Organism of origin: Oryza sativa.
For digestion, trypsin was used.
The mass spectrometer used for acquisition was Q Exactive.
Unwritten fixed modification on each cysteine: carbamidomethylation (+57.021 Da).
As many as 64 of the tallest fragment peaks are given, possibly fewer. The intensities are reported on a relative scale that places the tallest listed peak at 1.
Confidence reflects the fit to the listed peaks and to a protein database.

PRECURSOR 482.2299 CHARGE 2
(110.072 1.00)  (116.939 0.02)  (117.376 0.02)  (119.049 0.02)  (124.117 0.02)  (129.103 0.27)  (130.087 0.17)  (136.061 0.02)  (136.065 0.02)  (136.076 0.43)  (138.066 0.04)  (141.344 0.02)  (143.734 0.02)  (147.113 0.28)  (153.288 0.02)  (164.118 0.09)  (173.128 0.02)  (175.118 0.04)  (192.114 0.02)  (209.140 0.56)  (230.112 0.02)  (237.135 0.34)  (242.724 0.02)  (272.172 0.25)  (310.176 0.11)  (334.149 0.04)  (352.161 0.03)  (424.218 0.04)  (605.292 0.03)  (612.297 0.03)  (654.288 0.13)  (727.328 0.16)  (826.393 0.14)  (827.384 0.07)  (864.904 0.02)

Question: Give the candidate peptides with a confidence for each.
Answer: HVDSTNYK
Probability correct: 0.99

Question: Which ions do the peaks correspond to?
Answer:
110.07: imm(H)
129.10: y1-H2O
130.09: y1-NH3
136.08: imm(Y)
147.11: y1
209.14: a2
237.14: b2
310.18: y2
334.15: b3-H2O
352.16: b3
424.22: y3
612.30: y5
654.29: b6
727.33: y6
826.39: y7

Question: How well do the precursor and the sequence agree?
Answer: -0.5 ppm, based on a calculated m/z of 482.2302.

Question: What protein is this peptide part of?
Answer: 26S proteasome non-ATPase regulatory subunit 2 homolog (OsJ_28885, B9G2X0), residues 341 to 348; number of other genes with the same peptide: 5.

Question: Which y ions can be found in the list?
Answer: y1, y2, y3, y5, y6 and y7.